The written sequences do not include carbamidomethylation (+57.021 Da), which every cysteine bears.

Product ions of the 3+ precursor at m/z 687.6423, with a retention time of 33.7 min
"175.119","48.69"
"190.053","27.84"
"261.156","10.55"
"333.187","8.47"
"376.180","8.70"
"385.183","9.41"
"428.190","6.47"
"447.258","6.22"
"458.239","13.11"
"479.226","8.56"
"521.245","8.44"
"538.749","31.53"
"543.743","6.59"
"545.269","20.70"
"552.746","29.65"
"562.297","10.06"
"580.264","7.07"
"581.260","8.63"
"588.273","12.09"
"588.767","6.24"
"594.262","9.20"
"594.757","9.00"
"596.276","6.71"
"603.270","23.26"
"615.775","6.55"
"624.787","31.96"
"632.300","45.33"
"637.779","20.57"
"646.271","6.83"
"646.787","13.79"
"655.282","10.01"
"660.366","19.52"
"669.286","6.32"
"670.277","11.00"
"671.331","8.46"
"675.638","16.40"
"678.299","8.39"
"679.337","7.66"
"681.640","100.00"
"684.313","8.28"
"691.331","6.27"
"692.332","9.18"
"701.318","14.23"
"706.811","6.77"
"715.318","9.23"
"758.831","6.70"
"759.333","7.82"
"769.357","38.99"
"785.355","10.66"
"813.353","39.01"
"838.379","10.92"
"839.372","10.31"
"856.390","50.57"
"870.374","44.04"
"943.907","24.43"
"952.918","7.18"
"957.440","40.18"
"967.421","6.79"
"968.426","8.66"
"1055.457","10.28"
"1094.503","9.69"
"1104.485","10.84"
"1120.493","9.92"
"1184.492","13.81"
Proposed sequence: RSNYYEGPHTSHSSPADR
P(correct): 99%
Other possibilities: -
Chemical formula: C86H125N29O31; Calculated mass: 2059.9096 Da; Precursor mass error: -2.2 ppm; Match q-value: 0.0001; Source protein: Isoform 3 of NTF2-related export protein 2 (NXT2, Q9NPJ8-3); Residues: 19-36; Taxon: Homo sapiens; Measured neutral mass: 2059.905 Da
Annotation:
"175.119","48.69" y(1)
"190.053","27.84" ?
"261.156","10.55" ?
"333.187","8.47" ?
"376.180","8.70" y(7)-H2O(2+)
"385.183","9.41" y(7)(2+)
"428.190","6.47" ?
"447.258","6.22" ?
"458.239","13.11" y(4)
"479.226","8.56" y(9)(2+)
"521.245","8.44" b(4)
"538.749","31.53" y(10)-H2O(2+)
"543.743","6.59" b(9)-H2O(2+)
"545.269","20.70" y(5)
"552.746","29.65" b(9)(2+)
"562.297","10.06" ?
"580.264","7.07" ?
"581.260","8.63" ?
"588.273","12.09" ?
"588.767","6.24" ?
"594.262","9.20" b(10)-H2O(2+)
"594.757","9.00" b(10)-NH3(2+)
"596.276","6.71" y(11)(2+)
"603.270","23.26" b(10)(2+)
"615.775","6.55" ?
"624.787","31.96" y(12)(2+)
"632.300","45.33" y(6)
"637.779","20.57" b(11)-H2O(2+)
"646.271","6.83" ?
"646.787","13.79" b(11)(2+)
"655.282","10.01" ?
"660.366","19.52" ?
"669.286","6.32" ?
"670.277","11.00" ?
"671.331","8.46" ?
"675.638","16.40" ?
"678.299","8.39" ?
"679.337","7.66" ?
"681.640","100.00" parent-H2O(3+)
"684.313","8.28" b(5)
"691.331","6.27" ?
"692.332","9.18" ?
"701.318","14.23" ?
"706.811","6.77" b(12)-NH3(2+)
"715.318","9.23" b(12)(2+)
"758.831","6.70" b(13)(2+)
"759.333","7.82" b(13)(2+)+i
"769.357","38.99" y(7)
"785.355","10.66" a(6)
"813.353","39.01" b(6)
"838.379","10.92" y(8)-H2O
"839.372","10.31" y(8)-NH3
"856.390","50.57" y(8)
"870.374","44.04" b(7)
"943.907","24.43" b(17)(2+)
"952.918","7.18" y(17)(2+)
"957.440","40.18" y(9)
"967.421","6.79" b(8)
"968.426","8.66" ?
"1055.457","10.28" ?
"1094.503","9.69" y(10)
"1104.485","10.84" b(9)
"1120.493","9.92" ?
"1184.492","13.81" ?

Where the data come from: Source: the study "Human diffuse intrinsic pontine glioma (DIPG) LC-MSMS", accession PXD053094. The sample was sourced from Homo sapiens. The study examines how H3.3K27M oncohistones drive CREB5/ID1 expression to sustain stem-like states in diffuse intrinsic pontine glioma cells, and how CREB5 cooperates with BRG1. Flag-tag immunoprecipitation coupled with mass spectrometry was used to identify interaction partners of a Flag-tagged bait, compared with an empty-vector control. Conditions of this sample: material: anti-Flag immunoprecipitate from whole-cell lysate; extract: Flag affinity pull-down, SDS-PAGE gel bands. The digestion used trypsin. Instrument = Q Exactive HF; fragmentation = HCD.